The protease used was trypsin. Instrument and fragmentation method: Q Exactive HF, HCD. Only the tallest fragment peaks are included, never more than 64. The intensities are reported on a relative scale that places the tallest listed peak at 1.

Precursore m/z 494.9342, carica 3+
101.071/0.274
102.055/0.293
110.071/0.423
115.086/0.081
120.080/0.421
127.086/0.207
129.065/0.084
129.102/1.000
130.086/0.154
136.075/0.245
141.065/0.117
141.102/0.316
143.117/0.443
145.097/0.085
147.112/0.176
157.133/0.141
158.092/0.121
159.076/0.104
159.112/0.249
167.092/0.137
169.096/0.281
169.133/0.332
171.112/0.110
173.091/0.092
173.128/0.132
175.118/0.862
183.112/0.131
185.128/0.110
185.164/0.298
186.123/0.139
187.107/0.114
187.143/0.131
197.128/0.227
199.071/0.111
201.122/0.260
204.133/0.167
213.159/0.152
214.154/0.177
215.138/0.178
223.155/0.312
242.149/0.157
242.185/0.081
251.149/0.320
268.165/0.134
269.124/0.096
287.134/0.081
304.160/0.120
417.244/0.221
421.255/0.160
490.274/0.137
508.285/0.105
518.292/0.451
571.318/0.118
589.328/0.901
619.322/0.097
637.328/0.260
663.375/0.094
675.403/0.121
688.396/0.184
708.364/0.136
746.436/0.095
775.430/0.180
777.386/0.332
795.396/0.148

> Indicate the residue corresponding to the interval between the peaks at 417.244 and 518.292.
Here the gap is 101.048, a match for threonine (T) with its residue mass of 101.048.

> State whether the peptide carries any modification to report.
No, there is none to report.

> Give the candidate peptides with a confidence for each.
HIGLSEASVATLER (confidence 0.99)

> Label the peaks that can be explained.
102.055: Imm-E; 110.071: Imm-H; 141.065: int(AS-H2O); 143.117: int(IG-CO); 145.097: int(AT-CO); 158.092: y1-NH3; 159.076: int(AS); 159.112: int(SV-CO); 169.096: int(SV-H2O); 171.112: int(IG); 173.091: int(AT); 173.128: int(LS-CO); 175.118: y1; 183.112: int(LS-H2O); 187.107: int(SV); 187.143: int(TL-CO); 197.128: int(TL-H2O); 201.122: int(LS); 215.138: int(TL); 223.155: a2; 251.149: b2; 287.134: y2-NH3; 304.160: y2; 417.244: y3; 421.255: b4; 490.274: b5-H2O; 508.285: b5; 518.292: y4; 571.318: y5-H2O; 589.328: y5; 619.322: b6-H2O; 637.328: b6; 688.396: y6; 708.364: b7; 775.430: y7; 777.386: b8-H2O; 795.396: b8